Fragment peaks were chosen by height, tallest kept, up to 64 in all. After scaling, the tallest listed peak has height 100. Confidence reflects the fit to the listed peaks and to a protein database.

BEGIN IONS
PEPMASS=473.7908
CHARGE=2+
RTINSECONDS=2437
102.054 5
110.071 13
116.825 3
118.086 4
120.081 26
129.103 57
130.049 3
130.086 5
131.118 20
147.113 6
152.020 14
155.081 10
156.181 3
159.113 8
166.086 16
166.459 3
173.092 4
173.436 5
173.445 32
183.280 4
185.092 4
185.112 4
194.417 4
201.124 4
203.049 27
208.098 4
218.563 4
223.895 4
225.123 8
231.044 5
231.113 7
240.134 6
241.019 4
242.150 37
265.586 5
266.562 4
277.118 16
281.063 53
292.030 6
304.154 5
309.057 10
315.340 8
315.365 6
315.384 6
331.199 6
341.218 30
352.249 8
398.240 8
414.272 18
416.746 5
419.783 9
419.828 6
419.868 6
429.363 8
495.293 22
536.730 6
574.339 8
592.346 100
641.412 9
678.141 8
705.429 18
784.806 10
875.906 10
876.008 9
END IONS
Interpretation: LQIPPGPPK
Reliability: 0.99
Close rivals: none
Modified residues: none | Formula: C45H75N11O11 | Theoretical neutral mass: 945.5648 Da | Error: +2.4 ppm | Share of listed intensity explained: 37% | Backbone bonds with an ion: 6 of 8 | Species: Homo sapiens
Peak assignments: y1 +K at 147.113, y3 +PP at 341.218, y4 +G at 398.240, y5 +P at 495.293, y6 +P at 592.346, y7 +I at 705.429, b2 +LQ at 242.150, y1-H2O at 129.103, y1-NH3 at 130.086, b2-NH3 at 225.123

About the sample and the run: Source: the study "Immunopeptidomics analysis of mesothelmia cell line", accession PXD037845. The sample is from Homo sapiens. The peptides under study were measured in the absence of a protease digestion step. Recorded on Orbitrap Fusion.